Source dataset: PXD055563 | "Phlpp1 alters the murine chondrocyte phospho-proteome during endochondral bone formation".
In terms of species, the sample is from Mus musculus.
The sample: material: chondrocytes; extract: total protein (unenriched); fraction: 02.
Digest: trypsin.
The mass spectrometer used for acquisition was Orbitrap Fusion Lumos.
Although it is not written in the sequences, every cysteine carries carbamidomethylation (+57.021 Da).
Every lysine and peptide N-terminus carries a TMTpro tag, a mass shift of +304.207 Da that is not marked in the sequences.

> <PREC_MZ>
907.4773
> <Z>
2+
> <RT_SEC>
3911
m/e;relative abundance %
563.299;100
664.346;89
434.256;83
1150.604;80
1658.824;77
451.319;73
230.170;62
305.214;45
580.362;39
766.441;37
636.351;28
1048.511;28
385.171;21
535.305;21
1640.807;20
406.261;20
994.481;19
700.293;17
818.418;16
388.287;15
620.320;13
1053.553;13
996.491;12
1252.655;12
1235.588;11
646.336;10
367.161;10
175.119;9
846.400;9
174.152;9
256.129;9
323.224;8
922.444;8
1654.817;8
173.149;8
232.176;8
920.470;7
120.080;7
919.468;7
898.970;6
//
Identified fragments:
451.319,y(1)
580.362,y(2)
766.441,y(3)
1053.553,y(6)
1150.604,y(7)
434.256,b(1)
563.299,b(2)
664.346,b(3)
818.418,b(5)
919.468,b(6)
1048.511,b(7)
646.336,b(3)-H2O
406.261,a(1)
535.305,a(2)
636.351,a(3)
898.970,p-NH3 2+
256.129,internal TPG
385.171,internal ETPG
700.293,internal PGTEWE
305.214,whole tag
920.470,b(6) 13C
Proposed sequence: EETPGTEWEK, probability 0.99
Mods: only the fixed ones | Matched intensity: 70% | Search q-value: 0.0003 | Order not fixed by the main ion series: none